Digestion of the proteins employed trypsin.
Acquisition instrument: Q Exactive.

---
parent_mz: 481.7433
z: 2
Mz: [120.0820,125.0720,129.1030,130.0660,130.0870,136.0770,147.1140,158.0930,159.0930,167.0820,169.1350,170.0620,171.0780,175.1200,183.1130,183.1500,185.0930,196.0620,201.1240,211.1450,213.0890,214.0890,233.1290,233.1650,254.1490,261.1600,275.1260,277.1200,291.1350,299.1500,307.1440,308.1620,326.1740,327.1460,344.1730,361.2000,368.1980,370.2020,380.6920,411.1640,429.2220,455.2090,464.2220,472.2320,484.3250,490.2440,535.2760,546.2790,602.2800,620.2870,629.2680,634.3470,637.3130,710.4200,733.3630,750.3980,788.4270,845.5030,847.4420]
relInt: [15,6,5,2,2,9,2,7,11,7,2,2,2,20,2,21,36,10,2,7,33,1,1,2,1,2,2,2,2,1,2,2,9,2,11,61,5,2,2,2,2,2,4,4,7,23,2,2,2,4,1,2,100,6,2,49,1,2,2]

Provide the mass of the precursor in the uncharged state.
Neutral mass: 961.472 Da; formula: (m/z − 1.00728) × 2.

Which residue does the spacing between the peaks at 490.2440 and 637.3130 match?
Observed difference: 147.0690. Matching residue: phenylalanine (F). Residue mass: 147.0684.

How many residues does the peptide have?
7 amino acid residues.

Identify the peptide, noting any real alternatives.
DPIFEWR, high

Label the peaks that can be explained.
175.1200 -> y(1); 361.2000 -> y(2); 490.2440 -> y(3); 637.3130 -> y(4); 750.3980 -> y(5); 213.0890 -> b(2); 326.1740 -> b(3); 602.2800 -> b(5); 158.0930 -> y(1)-NH3; 344.1730 -> y(2)-NH3; 472.2320 -> y(3)-H2O; 620.2870 -> y(4)-NH3; 308.1620 -> b(3)-H2O; 185.0930 -> a(2); 183.1500 -> PI-CO internal; 211.1450 -> PI internal; 233.1650 -> IF-CO internal; 261.1600 -> IF internal; 277.1200 -> FE internal; 120.0820 -> imm F; 159.0930 -> imm W

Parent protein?
ZW9 (AXX17_At1g52250, A0A178WML2), residues 251 to 257; it is shared, with other genes numbering 3.

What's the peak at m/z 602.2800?
m/z 602.2800 is labelled b(5), which refers to the first 5 residues (DPIFE), charge 1+.

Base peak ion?
The peak at m/z 637.3130 is assigned to y(4), which represents the last 4 residues (FEWR), charge 1+.